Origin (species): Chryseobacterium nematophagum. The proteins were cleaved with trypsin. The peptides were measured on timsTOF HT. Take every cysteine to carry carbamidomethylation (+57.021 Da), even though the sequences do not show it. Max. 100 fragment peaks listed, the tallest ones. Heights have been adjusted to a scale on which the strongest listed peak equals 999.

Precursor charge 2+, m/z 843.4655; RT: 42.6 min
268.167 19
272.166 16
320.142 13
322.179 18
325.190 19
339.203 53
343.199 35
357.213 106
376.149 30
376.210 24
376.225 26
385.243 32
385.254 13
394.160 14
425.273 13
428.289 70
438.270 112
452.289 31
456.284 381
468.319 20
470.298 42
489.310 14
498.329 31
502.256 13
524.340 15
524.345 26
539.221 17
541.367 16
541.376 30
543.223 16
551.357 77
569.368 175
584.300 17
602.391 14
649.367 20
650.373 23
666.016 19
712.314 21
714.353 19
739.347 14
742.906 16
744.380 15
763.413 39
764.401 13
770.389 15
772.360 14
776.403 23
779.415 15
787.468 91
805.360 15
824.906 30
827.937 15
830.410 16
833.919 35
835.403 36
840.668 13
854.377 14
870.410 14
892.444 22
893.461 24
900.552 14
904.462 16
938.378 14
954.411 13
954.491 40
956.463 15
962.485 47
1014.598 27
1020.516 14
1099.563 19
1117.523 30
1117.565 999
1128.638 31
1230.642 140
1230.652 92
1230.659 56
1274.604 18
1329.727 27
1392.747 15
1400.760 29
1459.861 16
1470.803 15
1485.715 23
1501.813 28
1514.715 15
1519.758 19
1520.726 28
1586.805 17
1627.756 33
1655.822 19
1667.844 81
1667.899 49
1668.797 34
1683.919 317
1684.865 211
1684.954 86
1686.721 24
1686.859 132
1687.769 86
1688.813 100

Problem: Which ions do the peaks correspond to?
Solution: 1117.565 [y9], 456.284 [b5], 569.368 [b6], 438.270 [b5-H2O], 357.213 [b4], 1230.652 [y10], 551.357 [b6-H2O], 428.289 [a5], 339.203 [b4-H2O], 763.413 [y6], 385.243 [LTAV internal], 541.376 [a6], 1400.760 [y12], 1501.813 [y13], 1329.727 [y11], 649.367 [y5], 1099.563 [y9-H2O], 268.167 [b3-H2O], 1020.516 [y8]

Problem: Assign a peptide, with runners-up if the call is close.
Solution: ALTAVIPQENPYTIR 0.99
Likely co-fragmented peptide: EYTYNNLGQLITQK, 2+, precursor 842.94. Ions: 394.160 [b3], 602.391 [y5], 787.468 [y7], 900.552 [y8], 1014.598 [y9], 1128.638 [y10], 1392.747 [y12]